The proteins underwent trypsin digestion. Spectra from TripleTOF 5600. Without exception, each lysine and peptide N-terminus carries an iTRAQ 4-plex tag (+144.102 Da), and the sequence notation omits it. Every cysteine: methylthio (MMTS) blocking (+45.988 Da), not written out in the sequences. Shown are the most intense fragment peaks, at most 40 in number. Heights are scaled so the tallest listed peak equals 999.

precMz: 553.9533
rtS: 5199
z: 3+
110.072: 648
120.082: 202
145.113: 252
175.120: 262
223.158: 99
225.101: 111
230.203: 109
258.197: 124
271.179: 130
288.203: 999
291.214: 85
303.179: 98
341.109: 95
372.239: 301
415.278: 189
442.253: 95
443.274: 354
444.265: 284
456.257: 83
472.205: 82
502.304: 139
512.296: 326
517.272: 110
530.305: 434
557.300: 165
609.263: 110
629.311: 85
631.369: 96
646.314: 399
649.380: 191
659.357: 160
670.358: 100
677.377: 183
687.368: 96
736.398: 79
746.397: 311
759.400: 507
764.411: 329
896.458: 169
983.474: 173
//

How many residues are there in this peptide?
14 residues in total.

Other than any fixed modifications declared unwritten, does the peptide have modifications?
None.

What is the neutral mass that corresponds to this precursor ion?
Result 1658.838 Da; calc: (m/z − 1.00728) × 3.

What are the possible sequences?
IGGASFSHLENDIR [confident]

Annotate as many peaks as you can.
imm H (110.072) | imm F (120.082) | y1+ (175.120) | a1+ (230.203) | b1+ (258.197) | y2-NH3+ (271.179) | y2+ (288.203) | b3+ (372.239) | a4+ (415.278) | b4+ (443.274) | int. LEND (472.205) | b5-H2O+ (512.296) | y4+ (517.272) | b5+ (530.305) | b11++ (629.311) | y5+ (646.314) | a6+ (649.380) | b6-H2O+ (659.357) | b6+ (677.377) | b7-H2O+ (746.397) | y6+ (759.400) | b7+ (764.411) | y7+ (896.458) | y8+ (983.474)

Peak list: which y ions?
y1, y2, y4, y5, y6, y7 and y8.

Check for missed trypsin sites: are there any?
Zero missed sites.

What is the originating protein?
Glutamate synthase large subunit (DN052_03995, A0A2W1KSB4), residues 750 to 763.

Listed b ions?
b1, b3, b4, b5, b6, b7 and b11.